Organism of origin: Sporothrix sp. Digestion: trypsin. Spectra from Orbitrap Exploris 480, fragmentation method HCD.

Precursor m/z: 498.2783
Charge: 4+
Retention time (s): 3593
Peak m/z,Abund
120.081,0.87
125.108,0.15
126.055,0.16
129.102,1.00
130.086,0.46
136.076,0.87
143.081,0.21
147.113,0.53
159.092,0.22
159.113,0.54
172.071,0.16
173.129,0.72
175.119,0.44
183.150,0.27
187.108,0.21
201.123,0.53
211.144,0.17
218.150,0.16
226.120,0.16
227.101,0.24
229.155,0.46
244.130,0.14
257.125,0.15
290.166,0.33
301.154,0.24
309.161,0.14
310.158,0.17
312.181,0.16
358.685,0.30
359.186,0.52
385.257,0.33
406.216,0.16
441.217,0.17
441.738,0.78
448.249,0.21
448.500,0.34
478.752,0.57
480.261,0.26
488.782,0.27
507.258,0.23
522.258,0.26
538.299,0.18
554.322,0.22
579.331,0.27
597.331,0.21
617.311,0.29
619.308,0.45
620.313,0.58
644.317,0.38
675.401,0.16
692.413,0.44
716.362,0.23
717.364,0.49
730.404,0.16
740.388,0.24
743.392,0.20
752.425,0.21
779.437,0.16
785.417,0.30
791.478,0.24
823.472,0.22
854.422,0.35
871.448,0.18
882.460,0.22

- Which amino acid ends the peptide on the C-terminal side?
  Lysine [K].

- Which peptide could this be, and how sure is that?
  LSPIRPDIVQQVHTGMAK (very high)

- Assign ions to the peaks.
  147.113 -> y1 +K | 218.150 -> y2 +A | 406.216 -> y4 +GM | 507.258 -> y5 +T | 644.317 -> y6 +H | 743.392 -> y7 +V | 871.448 -> y8 +Q | 597.331 -> y16(3+) | 448.249 -> y16(4+) | 201.123 -> b2 +LS | 779.437 -> b7 | 129.102 -> y1-18 | 130.086 -> y1-17 | 854.422 -> y8-17 | 173.129 -> a2 | 692.413 -> internal PIRPDI | 448.500 -> y16(4+)+i